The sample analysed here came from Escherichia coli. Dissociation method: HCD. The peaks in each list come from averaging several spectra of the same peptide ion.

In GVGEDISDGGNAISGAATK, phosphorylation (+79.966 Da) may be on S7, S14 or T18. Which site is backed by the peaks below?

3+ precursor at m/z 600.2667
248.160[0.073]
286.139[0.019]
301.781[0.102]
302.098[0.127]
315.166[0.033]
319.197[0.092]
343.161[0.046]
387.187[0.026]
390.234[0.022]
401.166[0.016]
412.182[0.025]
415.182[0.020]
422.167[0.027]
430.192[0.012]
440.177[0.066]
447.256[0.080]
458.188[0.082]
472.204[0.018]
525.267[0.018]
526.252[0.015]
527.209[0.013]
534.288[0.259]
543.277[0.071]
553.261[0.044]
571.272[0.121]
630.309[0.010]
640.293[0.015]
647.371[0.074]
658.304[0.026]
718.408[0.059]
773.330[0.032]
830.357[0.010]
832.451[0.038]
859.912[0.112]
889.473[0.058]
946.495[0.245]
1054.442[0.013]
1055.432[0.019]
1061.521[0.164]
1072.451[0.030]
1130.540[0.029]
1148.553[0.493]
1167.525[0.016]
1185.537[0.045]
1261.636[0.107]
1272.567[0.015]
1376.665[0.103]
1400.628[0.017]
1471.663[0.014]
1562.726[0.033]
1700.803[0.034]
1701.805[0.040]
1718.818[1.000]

The modified residue is S7: GVGEDIS(ph)DGGNAISGAATK. Looking at y6 at 534.288, y11 at 946.495 and y12 at 1061.521, the match is with S7, not with S14. The fragment evidence, y6 at 534.288, y11 at 946.495 and y12 at 1061.521, agrees with S7 but not with T18.

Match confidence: 0.99
Peak assignments: 248.160 y2 | 286.139 int. VGE | 302.098 int. GED | 315.166 a4 | 319.197 y3 | 343.161 b4 | 390.234 y4 | 401.166 int. VGED | 415.182 int. GEDI | 430.192 a5 | 440.177 b5-H2O | 447.256 y5 | 458.188 b5 | 534.288 y6 | 543.277 a6 | 553.261 b6-H2O | 571.272 b6 | 640.293 b7-H3PO4 | 647.371 y7 | 718.408 y8 | 832.451 y9 | 889.473 y10 | 946.495 y11 | 1054.442 b12-H3PO4 | 1061.521 y12 | 1130.540 y13-H3PO4 | 1167.525 b13-H3PO4